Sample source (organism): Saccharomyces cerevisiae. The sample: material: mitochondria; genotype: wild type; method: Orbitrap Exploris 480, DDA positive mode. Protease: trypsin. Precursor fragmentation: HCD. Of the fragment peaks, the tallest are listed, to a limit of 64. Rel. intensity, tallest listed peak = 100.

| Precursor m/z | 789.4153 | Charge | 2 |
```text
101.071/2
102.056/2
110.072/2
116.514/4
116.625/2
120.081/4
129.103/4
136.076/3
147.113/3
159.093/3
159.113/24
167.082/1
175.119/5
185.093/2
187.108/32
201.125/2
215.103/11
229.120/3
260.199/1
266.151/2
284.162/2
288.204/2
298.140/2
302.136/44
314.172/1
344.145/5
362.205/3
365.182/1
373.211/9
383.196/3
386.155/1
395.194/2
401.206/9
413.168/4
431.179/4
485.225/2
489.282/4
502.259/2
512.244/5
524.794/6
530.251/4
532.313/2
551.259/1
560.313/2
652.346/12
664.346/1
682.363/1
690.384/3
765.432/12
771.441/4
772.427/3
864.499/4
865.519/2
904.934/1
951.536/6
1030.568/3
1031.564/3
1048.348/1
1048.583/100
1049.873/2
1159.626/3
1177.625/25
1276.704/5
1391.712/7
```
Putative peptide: SVDVEPSVLYSNLR
Probability: 0.99
Not ruled out: none found
Mass error: +4.0 ppm
Explained intensity: 84%
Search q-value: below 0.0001
Protein: LETM1 domain-containing protein YLH47, mitochondrial (YLH47, Q06493)
Position in protein: 312-325
Organism: Saccharomyces cerevisiae
Observed mass: 1576.816 Da
Stretches of unproven order: S1-V2, S11-N12
What each peak is: 102.056 (imm. E) | 136.076 (imm. Y) | 159.113 (a2) | 167.082 (internal PS-H2O) | 175.119 (y1) | 185.093 (internal PS) | 187.108 (b2) | 201.125 (internal VE-CO) | 215.103 (internal VD) | 229.120 (internal VE) | 266.151 (internal PSV-H2O) | 284.162 (internal PSV) | 288.204 (y2) | 302.136 (b3) | 314.172 (internal VDV) | 344.145 (internal DVE) | 373.211 (a4) | 383.196 (b4-H2O) | 401.206 (b4) | 489.282 (y4) | 512.244 (b5-H2O) | 524.794 (y9++) | 530.251 (b5) | 560.313 (internal PSVLY) | 652.346 (y5) | 765.432 (y6) | 864.499 (y7) | 951.536 (y8) | 1030.568 (y9-H2O) | 1031.564 (y9-NH3) | 1048.583 (y9) | 1159.626 (y10-H2O) | 1177.625 (y10) | 1276.704 (y11) | 1391.712 (y12)